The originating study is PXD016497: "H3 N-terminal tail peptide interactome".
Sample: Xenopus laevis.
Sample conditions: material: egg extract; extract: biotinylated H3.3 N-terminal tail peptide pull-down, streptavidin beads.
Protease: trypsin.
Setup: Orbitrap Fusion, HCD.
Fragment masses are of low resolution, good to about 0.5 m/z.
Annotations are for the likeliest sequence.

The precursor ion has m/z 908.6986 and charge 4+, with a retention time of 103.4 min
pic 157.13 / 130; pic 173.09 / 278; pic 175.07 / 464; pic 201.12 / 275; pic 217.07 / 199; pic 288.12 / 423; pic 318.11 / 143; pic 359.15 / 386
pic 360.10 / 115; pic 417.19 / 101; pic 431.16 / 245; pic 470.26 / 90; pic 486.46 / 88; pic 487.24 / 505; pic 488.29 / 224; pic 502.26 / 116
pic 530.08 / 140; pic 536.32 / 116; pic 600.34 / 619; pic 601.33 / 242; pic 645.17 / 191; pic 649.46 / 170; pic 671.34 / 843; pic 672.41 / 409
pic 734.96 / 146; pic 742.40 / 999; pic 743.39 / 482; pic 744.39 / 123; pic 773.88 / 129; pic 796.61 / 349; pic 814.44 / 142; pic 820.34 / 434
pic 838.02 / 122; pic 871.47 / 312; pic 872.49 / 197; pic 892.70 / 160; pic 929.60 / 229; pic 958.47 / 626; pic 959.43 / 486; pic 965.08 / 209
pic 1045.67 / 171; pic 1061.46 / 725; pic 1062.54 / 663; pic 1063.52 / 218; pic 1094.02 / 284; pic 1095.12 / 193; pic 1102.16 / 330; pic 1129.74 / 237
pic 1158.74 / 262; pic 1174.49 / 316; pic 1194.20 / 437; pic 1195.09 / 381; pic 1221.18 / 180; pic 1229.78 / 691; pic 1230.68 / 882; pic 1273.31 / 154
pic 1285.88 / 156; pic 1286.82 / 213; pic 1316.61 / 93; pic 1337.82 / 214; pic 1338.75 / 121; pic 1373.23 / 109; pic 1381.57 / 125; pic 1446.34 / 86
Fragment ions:
157.13 y1-H2O
173.09 a2
175.07 y1
201.12 b2
288.12 y2
359.15 y3
360.10 y3 isotope
431.16 b4
470.26 y4-NH3
487.24 y4
488.29 y4 isotope
530.08 b5
600.34 y5
601.33 y5 isotope
645.17 b6
671.34 y6
672.41 y6 isotope
742.40 y7
743.39 y7 isotope
796.61 b23 3+
820.34 b24 3+
871.47 y8
872.49 y8 isotope
958.47 y9
959.43 y9 isotope
1061.46 y10
1102.16 b21 2+
1158.74 b22 2+ or y23-NH3 2+
1174.49 y11
1194.20 b23 2+
1229.78 b24 2+
1285.88 b25 2+
1316.61 y13
1337.82 b26 2+
1373.23 y27 2+
1381.57 b27 2+
Peptide: LSDDVDLEQVANETHGHVGADLAALCSEAALQAIR
ID confidence: near certain, 99%
Elemental formula: C152H247N45O56S; Calculated monoisotopic mass: 3630.7584 Da; Mass error: +1.9 ppm; Intensity explained: 68%; Cleavages seen: 19 of 34; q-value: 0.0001; Residues the ladder does not order: L1-S2, L7-E8, Q9-D21